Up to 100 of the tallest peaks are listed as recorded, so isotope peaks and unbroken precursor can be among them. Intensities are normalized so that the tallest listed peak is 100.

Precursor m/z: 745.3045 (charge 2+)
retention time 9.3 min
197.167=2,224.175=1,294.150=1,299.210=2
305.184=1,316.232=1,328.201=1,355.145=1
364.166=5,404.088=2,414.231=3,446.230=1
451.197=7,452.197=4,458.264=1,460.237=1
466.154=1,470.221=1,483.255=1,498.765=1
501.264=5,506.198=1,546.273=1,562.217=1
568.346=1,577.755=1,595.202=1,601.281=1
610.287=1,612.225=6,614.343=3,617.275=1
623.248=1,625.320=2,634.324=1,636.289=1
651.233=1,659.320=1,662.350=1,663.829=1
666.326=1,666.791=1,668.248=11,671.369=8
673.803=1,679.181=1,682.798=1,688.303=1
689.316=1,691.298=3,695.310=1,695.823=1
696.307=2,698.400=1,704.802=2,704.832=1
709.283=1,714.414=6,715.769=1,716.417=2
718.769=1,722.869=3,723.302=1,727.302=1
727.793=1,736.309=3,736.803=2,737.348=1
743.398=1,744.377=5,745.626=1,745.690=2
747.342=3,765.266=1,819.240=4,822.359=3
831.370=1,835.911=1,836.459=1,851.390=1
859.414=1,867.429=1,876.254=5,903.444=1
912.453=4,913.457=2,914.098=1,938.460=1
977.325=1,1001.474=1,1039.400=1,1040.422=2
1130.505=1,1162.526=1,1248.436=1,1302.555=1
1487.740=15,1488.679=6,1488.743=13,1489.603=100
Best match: KLGDSLGC[+47.9847]GC[+57.0215]SC[+57.0215]GK
P(correct): 90%
Could also be: none close
Modified residues: trioxidation on C8, carbamidomethylation on C10 and carbamidomethylation on C12
Molecular formula: C55H96N18O24S3
Calculated mass: 1488.6007 Da
Share of listed intensity explained: 55%
Backbone bonds with an ion: 9 of 13
Source protein: Glyceraldehyde-3-phosphate dehydrogenase (Amuc_1417, B2UKW7)
Taxon: Akkermansia muciniphila
Observed mass: 1488.594 Da
Order taken from the database: K1-L2, G9-C10, C12-K14
Explained peaks: 224.175 = b2-H2O | 299.210 = b3 | 364.166 = y3 | 414.231 = b4 | 451.197 = y4 | 452.197 = y4 M+1 | 483.255 = b5-H2O | 501.264 = b5 | 614.343 = b6 | 651.233 = y6-NH3 | 668.248 = y6 | 671.369 = b7 | 736.309 = prec-H2O 2+ | 819.240 = y7 | 822.359 = b8 | 876.254 = y8 | 1039.400 = b10 | 1248.436 = y12 | 1489.603 = prec

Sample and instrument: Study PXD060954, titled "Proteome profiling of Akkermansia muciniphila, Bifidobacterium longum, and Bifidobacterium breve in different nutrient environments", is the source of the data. Taxon: Akkermansia muciniphila ATCC BAA-835. Recorded for this sample: strain: ATCC BAA-835; treatment: monoculture; medium: BHI base medium; material: cell pellet; time: 24 h. The protein sample was treated with trypsin for digestion. MS/MS acquired on timsTOF Pro.